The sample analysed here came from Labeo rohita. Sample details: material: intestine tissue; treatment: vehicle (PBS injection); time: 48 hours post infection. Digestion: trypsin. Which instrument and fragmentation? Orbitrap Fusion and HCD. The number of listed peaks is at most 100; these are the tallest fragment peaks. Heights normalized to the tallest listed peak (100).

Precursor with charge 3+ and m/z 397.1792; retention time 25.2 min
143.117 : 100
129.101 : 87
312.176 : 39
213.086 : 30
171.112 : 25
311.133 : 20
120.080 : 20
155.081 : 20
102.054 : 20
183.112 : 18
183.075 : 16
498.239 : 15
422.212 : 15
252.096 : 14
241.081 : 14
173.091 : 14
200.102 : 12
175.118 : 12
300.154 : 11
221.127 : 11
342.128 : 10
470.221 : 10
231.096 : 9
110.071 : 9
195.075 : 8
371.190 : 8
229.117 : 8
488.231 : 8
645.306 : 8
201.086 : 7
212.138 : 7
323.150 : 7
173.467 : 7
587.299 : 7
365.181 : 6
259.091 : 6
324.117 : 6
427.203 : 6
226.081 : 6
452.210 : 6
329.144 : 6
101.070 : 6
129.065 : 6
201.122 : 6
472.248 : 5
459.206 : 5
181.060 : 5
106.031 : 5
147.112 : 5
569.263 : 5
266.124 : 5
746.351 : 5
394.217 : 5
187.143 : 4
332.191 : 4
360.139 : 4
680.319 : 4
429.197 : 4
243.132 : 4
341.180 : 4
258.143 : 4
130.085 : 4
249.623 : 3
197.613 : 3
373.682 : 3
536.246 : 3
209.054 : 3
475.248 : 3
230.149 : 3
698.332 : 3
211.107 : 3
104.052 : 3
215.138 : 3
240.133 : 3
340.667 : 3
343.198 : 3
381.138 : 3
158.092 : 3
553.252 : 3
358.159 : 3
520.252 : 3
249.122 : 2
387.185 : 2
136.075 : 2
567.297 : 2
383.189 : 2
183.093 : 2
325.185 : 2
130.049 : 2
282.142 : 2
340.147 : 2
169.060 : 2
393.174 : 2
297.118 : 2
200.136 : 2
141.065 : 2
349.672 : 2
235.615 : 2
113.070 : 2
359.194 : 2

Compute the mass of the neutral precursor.
M = (m/z − 1.00728) × 3 = 1188.516 Da.

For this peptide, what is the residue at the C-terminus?
Arginine [R].

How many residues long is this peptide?
The peptide has 10 residues.

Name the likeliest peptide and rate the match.
ENAETFADHR
How sure: 0.99

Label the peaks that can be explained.
  312.176 y2+
  120.080 immonium F
  102.054 a1+
  498.239 y4+
  175.118 y1+
  110.071 immonium H
  645.306 y5+
  427.203 y3+
  226.081 b2-H2O+
  746.351 y6+
  429.197 y7-H2O++
  249.623 y4++
  373.682 y6++
  158.092 y1-NH3+
  297.118 b3-H2O+

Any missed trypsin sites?
No missed cleavages.

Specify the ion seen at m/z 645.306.
m/z 645.306 = y5+; the last 5 residues (FADHR), charge 1+.

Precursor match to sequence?
Calculation gives m/z 397.1793, hence an error of -0.2 ppm.

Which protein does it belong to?
Talin-1 isoform X1 (ROHU_010429, A0A498LW71), residues 1963 to 1972; the same sequence is also encoded elsewhere (other genes: 1).